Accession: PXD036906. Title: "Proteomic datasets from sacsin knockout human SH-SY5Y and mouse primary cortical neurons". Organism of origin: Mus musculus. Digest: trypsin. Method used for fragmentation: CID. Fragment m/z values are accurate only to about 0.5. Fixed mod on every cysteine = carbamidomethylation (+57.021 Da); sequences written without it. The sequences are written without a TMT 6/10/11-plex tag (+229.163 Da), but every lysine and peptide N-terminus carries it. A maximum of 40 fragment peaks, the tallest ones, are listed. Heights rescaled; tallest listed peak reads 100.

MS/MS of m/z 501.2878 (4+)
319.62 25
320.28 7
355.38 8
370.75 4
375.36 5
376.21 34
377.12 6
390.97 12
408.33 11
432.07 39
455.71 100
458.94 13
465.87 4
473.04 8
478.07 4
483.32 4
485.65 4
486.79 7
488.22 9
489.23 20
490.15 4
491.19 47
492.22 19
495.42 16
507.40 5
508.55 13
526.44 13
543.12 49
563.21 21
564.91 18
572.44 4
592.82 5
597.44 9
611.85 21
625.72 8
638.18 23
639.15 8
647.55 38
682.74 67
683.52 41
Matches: {"RPHFDQLVAAFDK": "90%"}
Mods: only the fixed ones
Elemental formula: C87[13C]8H146N22[15N]2O23
Calculated monoisotopic mass: 2001.1202 Da
Precursor error: +1.0 ppm
Explained intensity: 66%
Cleavages seen: 6 of 12
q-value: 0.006
Precursor neutral mass: 2001.122 Da
Fragment annotation: y3(2+) = 319.62; y4(2+) = 355.38; y1 = 376.21; y1+i = 377.12; b8(3+) = 408.33; b9(3+) = 432.07; b10(3+) = 455.71; b2 = 483.32; y2 = 491.19; y2+i = 492.22; b12(3+) = 543.12; b8(2+) = 611.85; y3 = 638.18; y3+i = 639.15; b9(2+) = 647.55; b10(2+) = 682.74